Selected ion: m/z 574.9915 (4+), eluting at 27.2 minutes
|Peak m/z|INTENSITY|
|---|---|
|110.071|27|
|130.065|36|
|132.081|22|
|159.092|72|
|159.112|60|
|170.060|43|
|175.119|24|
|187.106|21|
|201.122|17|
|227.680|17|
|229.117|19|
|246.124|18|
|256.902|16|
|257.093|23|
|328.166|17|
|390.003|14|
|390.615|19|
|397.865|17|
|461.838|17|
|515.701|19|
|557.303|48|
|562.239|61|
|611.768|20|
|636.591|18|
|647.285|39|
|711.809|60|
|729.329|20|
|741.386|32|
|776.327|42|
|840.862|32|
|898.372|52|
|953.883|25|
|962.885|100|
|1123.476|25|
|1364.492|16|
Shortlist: {"WSVEDEEEAVHEQC[Carbamidomethyl]QHER": "99%"}
Precursor error: -3.6 ppm
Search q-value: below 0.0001
Species: Homo sapiens
Neutral mass: 2295.937 Da
Termini: one end was not made by the enzyme
Residues whose order the peaks leave open: W1-V3, H11-E17
Ion assignments: y15^2 at 962.885 | imm W at 159.092 | y8^2 at 562.239 | y11^2 at 711.809 | internal SV-CO at 159.112 | y14^2 at 898.372 | y12^2 at 776.327 | y10^2 at 647.285 | y13^2 at 840.862 | imm H at 110.071 | y8 at 1123.476 | y15-H2O^2 at 953.883 | y1 at 175.119 | internal SV at 187.106 | y9^2 at 611.768 | internal VE at 229.117 | a2 at 246.124 | internal VE-CO at 201.122

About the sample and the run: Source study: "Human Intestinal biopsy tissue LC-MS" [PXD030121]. Organism of origin: Homo sapiens. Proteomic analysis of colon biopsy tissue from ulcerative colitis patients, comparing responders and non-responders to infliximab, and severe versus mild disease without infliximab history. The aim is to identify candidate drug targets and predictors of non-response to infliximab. Sample conditions: material: colon biopsy tissue; clinical group: severe ulcerative colitis; treatment: none (no infliximab history). Proteins were cut into peptides with trypsin. Acquisition: HCD on Orbitrap Exploris 480.